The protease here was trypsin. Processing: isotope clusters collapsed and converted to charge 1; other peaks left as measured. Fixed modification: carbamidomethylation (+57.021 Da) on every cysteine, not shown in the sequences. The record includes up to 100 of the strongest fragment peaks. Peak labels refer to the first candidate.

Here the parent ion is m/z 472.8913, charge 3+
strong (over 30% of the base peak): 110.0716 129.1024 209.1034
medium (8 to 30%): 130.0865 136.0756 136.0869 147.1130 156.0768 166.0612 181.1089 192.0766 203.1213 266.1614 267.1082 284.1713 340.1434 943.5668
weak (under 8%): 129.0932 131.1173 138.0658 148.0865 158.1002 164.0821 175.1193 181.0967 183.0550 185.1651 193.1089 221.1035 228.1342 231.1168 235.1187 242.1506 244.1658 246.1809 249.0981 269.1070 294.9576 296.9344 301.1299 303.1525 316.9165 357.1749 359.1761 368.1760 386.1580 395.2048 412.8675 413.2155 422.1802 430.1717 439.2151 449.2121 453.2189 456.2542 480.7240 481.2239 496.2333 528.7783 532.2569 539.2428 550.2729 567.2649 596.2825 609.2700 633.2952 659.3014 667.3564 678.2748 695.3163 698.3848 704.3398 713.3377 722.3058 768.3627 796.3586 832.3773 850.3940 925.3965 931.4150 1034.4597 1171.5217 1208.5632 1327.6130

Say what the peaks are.
  147.11 y1+
  284.17 y2+
  413.22 y3+
  550.27 y4+
  713.34 y5+
  357.17 y5++
  850.39 y6+
  1208.56 y9+
  449.21 y10+++
  209.10 b2+
  340.14 b3+
  439.22 b4+
  567.26 b5+
  129.10 y1-H2O+
  130.09 y1-NH3+
  266.16 y2-H2O+
  395.20 y3-H2O+
  532.26 y4-H2O+
  832.38 y6-H2O+
  480.72 y7-H2O++
  481.22 y7-NH3++
  1327.61 y10-H2O+
  181.11 a2+
  203.12 internal MV-CO
  228.13 internal VQ
  231.12 internal MV
  249.10 internal HE-H2O
  267.11 internal HE
  269.11 internal HM
  301.13 internal HY
  359.18 internal MVQ
  368.18 internal HMV
  430.17 internal YHE
  496.23 internal HMVQ
  110.07 H immonium
  136.08 Y immonium

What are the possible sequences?
AHMVQHYHEHK (0.99)